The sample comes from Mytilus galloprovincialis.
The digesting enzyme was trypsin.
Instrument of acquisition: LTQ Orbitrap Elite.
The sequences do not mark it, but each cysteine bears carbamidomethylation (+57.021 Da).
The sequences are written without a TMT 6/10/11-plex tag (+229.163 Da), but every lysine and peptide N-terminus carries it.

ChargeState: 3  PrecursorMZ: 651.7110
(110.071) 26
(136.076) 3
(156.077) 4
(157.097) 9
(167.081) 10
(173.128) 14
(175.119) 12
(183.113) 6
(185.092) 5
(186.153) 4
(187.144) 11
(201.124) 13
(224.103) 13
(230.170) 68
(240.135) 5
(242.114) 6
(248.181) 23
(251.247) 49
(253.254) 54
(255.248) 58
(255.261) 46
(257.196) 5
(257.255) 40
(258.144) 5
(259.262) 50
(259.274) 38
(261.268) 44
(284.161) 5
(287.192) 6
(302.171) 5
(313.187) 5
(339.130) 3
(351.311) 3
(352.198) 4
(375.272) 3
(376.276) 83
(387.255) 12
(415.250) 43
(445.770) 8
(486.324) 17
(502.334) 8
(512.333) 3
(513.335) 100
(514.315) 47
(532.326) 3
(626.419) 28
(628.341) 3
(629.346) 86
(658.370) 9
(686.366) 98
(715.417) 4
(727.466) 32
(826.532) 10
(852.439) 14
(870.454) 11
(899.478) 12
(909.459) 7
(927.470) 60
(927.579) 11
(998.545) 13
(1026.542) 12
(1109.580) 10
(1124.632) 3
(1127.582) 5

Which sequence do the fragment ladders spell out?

Precursor at m/z 651.7110 and 3+, hence neutral mass 1952.111 Da.

y ions read from the C-terminal end; the starting point is water plus a proton (19.018):
y1 376.276: +357.258 = K(+229.16)
y2 513.335: +137.059 = H
y3 626.419: +113.084 = L/I
y4 727.466: +101.047 = T
y5 826.532: +99.066 = V
y6 927.579: +101.047 = T
Intact peptide (MH+) less the final y ion: 1025.54 = a stretch of undetermined residues

b ions, from the N-terminus, starting at a proton (1.007):
b1 287.192: +286.185 = G with the terminal +229.16
b2 415.250: +128.058 = Q
b3 514.315: +99.065 = V
b4 629.346: +115.031 = perhaps D
b5 686.366: +57.020 = G
b7 870.454: +184.088 = a gap that fits P + S (order open)
b8 927.470: +57.016 = G
b9 1026.542: +99.072 = V
b10 1127.582: +101.040 = T

Result: GQV[115.031 Da]G[184.088 Da]GVTVTLHK, incomplete where a mass is shown. L = Leu or Ile.

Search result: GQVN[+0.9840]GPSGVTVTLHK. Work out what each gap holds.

115.031: N[+0.9840], 115.027 by calculation
184.088: PS, 184.085 by calculation
The peptide's calculated mass is 1952.110 Da.

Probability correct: 99%
Marked peaks:
* 513.335 = y_2+
* 686.366 = b_5+
* 629.346 = b_4+
* 376.276 = y_1+
* 230.170 = whole tag
* 927.470 = b_8+
* 514.315 = b_3+
* 415.250 = b_2+
* 727.466 = y_4+
* 626.419 = y_3+
* 110.071 = imm. H
* 486.324 = a_3+
* 173.128 = int VT-CO
* 852.439 = b_7-H2O+
* 998.545 = a_9+
* 224.103 = int GPS-H2O
* 201.124 = int VT
* 899.478 = a_8+
* 387.255 = a_2+
* 1026.542 = b_9+
* 927.579 = y_6+
* 870.454 = b_7+
* 167.081 = int PS-H2O
* 826.532 = y_5+
* 1109.580 = b_10-H2O+
* 157.097 = int GV
* 658.370 = a_5+
* 909.459 = b_8-H2O+
* 183.113 = int VT-H2O
* 242.114 = int GPS
* 287.192 = b_1+
* 185.092 = int PS
* 284.161 = int TVT-H2O
* 1127.582 = b_10+
* 258.144 = int GVT
* 240.135 = int GVT-H2O
* 302.171 = int TVT
* 352.198 = int TLH